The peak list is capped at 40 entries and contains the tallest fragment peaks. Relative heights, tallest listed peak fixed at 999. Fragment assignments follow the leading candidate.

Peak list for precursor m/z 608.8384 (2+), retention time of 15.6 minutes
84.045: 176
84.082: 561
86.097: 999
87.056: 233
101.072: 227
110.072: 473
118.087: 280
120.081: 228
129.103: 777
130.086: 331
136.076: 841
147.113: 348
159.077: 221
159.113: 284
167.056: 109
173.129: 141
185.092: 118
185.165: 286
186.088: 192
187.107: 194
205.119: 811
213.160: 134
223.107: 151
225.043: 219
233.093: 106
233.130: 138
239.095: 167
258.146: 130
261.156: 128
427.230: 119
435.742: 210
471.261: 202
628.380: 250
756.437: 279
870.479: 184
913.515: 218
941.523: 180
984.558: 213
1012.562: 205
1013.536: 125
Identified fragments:
y1+ +V: 118.09
y2+ +S: 205.12
b2+ +VS: 187.11
b6+: 628.38
b7+ +Q: 756.44
b8+ +N: 870.48
b8++: 435.74
b9+ +A: 941.52
b9++: 471.26
b10+ +A: 1012.56
y3-H2O+: 258.15
y10-NH3+: 1013.54
b4-NH3+: 427.23
a2+: 159.11
a10+: 984.56
imm(Q-NH3): 84.05
imm(L/I): 86.10
imm(N): 87.06
imm(Q): 101.07
Proposed peptide: VSRTALQNAASV (confidence 99%)
Modified residues: none
Molecular formula: C50H89N17O18
Calculated monoisotopic mass: 1215.6571 Da
Error: +4.2 ppm
Bonds covered: 7 of 11
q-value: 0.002
From protein: Chaperonin GroEL (groEL, A0A0K2G9S5)
Species: Nitrospira moscoviensis
Cleavage: one end was not made by the enzyme

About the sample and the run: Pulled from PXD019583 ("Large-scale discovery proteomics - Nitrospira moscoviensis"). The material is from Nitrospira moscoviensis. The sample: strain: M-1; genome: NZ_CP011801.1; material: cells; medium: NOB mineral salts medium with nitrite; setting: membrane bioreactor, steady state; extract: membrane protein fraction (DDM solubilised). Digestion protease: trypsin. Instrument: Q Exactive.